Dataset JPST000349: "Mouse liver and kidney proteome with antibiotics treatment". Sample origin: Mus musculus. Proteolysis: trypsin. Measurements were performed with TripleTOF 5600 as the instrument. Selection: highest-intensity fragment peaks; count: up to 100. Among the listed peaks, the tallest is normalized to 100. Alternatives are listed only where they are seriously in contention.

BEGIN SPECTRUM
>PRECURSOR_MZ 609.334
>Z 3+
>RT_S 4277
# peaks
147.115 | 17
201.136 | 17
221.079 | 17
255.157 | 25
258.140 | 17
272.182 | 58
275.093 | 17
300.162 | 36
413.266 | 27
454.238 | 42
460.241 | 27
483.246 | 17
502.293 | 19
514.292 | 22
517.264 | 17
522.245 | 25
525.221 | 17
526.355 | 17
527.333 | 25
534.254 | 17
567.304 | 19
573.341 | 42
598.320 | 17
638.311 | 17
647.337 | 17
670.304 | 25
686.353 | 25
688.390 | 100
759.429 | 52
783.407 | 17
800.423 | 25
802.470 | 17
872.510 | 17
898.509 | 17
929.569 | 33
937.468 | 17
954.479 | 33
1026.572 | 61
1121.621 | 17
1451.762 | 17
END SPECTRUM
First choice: WLLLC(+57.02)NPGLADLIAEK [90%]
Elemental formula: C84H136N20O23S
Calculated mass: 1824.9808 Da
Share of listed intensity explained: 32%
Bonds covered: 5 of 15
Source protein: Glycogen phosphorylase, liver form (Pygl, Q9ET01)
Measured neutral mass: 1824.980 Da
Identified fragments:
y6: 688.390
y10: 1026.572
y7: 759.429
b8: 954.479
b6: 800.423
y1: 147.115
y2-H2O: 258.140
y8: 872.510
b8-NH3: 937.468